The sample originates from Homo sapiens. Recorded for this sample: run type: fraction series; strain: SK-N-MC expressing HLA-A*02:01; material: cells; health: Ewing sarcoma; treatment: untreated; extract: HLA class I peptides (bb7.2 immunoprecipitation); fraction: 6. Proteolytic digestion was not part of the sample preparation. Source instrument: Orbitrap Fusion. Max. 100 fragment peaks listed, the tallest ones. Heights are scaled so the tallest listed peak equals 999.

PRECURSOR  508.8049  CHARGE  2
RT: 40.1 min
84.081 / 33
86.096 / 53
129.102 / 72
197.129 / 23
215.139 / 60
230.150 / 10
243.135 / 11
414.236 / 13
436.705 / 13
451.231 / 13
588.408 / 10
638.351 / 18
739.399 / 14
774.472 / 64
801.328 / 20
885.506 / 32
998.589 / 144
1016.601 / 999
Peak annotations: K-NH3 immonium (84.08), L/I immonium (86.10), a2+ (215.14), b2+ (243.14), y5+ (588.41), b6-H2O+ (638.35), b7-H2O+ (739.40), y7+ (774.47), b8+ (885.51), p+ (1016.60)
Putative IDs: {"ELADKVTKL": "90%"}
Modifications: none
Elemental formula: C45H81N11O15
Matched intensity: 81%
Backbone bonds with an ion: 3 of 8
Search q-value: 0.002
Neutral mass: 1015.595 Da